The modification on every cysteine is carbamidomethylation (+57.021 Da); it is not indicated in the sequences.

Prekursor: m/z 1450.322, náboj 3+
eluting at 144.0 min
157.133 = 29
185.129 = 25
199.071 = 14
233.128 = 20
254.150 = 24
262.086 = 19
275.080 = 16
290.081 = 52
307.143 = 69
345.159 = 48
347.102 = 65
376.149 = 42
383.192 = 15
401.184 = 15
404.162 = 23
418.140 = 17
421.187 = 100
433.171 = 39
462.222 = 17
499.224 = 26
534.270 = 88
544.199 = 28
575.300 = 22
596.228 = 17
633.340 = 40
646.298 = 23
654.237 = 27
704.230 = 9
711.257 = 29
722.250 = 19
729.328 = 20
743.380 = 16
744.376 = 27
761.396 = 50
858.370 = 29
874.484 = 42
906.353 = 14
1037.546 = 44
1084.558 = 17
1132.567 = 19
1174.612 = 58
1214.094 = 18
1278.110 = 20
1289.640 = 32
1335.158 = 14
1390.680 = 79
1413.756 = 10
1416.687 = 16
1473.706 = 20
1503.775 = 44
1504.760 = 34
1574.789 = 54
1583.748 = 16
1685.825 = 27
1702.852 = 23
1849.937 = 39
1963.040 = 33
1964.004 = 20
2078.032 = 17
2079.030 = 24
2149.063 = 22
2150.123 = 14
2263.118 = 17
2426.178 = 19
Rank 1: ALCEGPYDYDGYNYLEYNADLFQAITDHYIQVLNCK (confidence 0.99)
Modified residues: only the fixed ones; Formula: C196H278N46O63S2; Calculated monoisotopic mass: 4347.9405 Da; Cleavages seen: 22 of 35; Species: Homo sapiens; Residues the ladder does not order: A1-L2, E4-D8, Y9-L15, D20-L21, C35-K36
Annotation: 307.143 = y2, 421.187 = y3, 534.270 = y4, 633.340 = y5, 761.396 = y6, 874.484 = y7, 1037.546 = y8, 1174.612 = y9, 1289.640 = y10, 1390.680 = y11, 1503.775 = y12, 1574.789 = y13, 1702.852 = y14, 1849.937 = y15, 2078.032 = y17, 2149.063 = y18, 2263.118 = y19, 2426.178 = y20, 1278.110 = y21(2+), 185.129 = b2, 345.159 = b3, 906.353 = b8, 404.162 = y3-17, 744.376 = y6-17, 743.380 = y12-18(2+), 1685.825 = y14-17, 157.133 = a2, 262.086 = internal CE-28, 275.080 = internal NC, 290.081 = internal CE, 347.102 = internal CEG, 376.149 = internal PYD, 433.171 = internal GPYD, 654.237 = internal PYDYD, 711.257 = internal PYDYDG, 2079.030 = y17 iso1

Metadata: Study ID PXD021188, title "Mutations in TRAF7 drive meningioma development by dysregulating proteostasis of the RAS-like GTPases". Source species: Homo sapiens. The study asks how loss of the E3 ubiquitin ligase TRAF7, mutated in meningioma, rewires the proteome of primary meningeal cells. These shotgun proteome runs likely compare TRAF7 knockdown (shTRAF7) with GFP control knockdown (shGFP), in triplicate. Tryptic digests of meningeal cells; about 3 µg peptides on an Ultimate 3000 RSLCnano with in-house C18 column and 140 min gradient, coupled to a Q Exactive HF; data-dependent top-16 acquisition, positive mode, HCD. Recorded for this sample: material: primary meningeal cells; extract: tryptic digest, total proteome. Peptides were generated by digestion with trypsin. Data acquired on Q Exactive HF.